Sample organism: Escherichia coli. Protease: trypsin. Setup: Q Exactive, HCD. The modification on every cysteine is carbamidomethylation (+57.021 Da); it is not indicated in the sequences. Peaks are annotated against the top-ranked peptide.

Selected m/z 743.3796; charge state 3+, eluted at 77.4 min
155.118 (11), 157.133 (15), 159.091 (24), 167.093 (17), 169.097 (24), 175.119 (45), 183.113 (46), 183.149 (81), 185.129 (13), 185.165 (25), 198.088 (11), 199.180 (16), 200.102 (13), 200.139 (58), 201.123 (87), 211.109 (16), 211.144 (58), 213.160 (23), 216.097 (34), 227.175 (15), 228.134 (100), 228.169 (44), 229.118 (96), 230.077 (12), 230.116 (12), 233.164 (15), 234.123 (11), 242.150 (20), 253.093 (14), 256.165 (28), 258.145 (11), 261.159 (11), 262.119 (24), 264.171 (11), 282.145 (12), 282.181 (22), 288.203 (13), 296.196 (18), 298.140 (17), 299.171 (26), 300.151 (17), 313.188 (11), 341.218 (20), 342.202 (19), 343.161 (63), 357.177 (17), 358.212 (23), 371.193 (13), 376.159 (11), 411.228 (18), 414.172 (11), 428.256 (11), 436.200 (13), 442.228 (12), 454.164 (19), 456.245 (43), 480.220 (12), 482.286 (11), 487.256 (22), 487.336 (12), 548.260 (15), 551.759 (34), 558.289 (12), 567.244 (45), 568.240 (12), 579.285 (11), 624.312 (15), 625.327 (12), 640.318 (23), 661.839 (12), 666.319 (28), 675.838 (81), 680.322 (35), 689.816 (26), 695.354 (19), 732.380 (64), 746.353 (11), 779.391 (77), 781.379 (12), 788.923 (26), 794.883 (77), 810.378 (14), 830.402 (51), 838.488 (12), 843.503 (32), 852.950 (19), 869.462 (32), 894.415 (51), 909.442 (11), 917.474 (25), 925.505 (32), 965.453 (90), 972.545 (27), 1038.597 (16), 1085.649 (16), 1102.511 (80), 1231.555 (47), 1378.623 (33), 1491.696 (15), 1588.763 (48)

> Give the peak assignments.
y1+ +R at 175.119, y3+ +CT at 436.200, y5+ +LM at 680.322, y6+ +V at 779.391, y7+ +D at 894.415, y8+ +A at 965.453, y9+ +H at 1102.511, y9++ at 551.759, y10+ +E at 1231.555, y11+ +F at 1378.623, y11++ at 689.816, y12+ +L at 1491.696, y12++ at 746.353, y13+ +P at 1588.763, y13++ at 794.883, y14++ +A at 830.402, b2+ +ID at 229.118, b3+ +I at 342.202, b4+ +N at 456.245, b2-H2O+ at 211.109, a2+ at 201.123, IAP internal at 282.181, NIA internal at 299.171, INI internal at 341.218, DIN internal at 343.161, PLF internal at 358.212, PLFE internal at 487.256, PLFEH internal at 624.312, PLFEHA internal at 695.354

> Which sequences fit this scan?
IDINIAPLFEHADVLMCTR, probability 0.99